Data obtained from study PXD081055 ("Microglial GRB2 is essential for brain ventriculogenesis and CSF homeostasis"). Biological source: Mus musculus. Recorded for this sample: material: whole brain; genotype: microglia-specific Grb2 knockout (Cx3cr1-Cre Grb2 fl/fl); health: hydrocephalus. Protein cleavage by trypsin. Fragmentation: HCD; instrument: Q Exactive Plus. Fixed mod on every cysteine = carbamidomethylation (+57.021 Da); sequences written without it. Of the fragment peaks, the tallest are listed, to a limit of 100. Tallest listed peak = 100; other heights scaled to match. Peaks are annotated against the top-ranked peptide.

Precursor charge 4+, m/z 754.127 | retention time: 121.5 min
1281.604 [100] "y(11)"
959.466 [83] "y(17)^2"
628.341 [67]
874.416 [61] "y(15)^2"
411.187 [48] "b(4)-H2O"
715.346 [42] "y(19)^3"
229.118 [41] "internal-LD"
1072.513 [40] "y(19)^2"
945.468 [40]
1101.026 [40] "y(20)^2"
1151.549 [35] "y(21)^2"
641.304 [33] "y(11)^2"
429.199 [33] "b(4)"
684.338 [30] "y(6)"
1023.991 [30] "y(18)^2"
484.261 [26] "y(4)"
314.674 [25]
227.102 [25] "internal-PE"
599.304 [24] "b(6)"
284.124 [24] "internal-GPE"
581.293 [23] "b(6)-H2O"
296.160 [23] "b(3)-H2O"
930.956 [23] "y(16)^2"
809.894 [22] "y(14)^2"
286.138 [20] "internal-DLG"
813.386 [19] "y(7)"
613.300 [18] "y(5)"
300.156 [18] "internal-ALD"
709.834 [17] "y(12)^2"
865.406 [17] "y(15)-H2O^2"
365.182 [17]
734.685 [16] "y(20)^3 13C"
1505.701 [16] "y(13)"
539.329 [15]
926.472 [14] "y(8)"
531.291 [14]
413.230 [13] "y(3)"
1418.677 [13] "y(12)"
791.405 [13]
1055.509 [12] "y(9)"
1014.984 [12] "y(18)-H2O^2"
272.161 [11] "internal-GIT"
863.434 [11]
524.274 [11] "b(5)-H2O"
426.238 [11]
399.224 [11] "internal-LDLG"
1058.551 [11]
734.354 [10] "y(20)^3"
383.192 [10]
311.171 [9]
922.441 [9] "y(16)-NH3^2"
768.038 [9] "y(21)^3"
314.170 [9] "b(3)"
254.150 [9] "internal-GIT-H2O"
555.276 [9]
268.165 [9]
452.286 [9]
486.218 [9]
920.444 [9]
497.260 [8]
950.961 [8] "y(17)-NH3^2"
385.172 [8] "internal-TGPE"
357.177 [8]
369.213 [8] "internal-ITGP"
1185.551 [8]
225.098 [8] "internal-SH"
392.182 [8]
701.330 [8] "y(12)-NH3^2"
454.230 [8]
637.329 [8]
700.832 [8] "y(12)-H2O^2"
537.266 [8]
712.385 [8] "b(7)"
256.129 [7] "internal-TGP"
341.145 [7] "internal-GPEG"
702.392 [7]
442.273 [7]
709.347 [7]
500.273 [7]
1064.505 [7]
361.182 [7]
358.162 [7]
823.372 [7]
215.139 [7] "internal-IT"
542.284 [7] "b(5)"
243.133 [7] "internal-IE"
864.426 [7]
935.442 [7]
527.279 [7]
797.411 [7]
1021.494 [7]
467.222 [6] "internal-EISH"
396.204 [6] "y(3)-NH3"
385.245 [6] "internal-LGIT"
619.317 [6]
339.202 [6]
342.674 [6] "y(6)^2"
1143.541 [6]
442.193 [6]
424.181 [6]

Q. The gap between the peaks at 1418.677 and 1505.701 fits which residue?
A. A gap of 87.024 fits serine (S), residue mass 87.032.

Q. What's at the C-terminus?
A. Arginine, symbol R.

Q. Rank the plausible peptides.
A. EALDLGITGPEGIEISHPEELEAEATHR (high)

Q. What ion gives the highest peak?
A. Assignment for m/z 1281.604: y(11), i.e. the last 11 residues (PEELEAEATHR), charge 1+.

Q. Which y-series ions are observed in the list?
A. y3, y4, y5, y6, y7, y8, y9, y11, y12, y13, y14, y15, y16, y17, y18, y19, y20 and y21.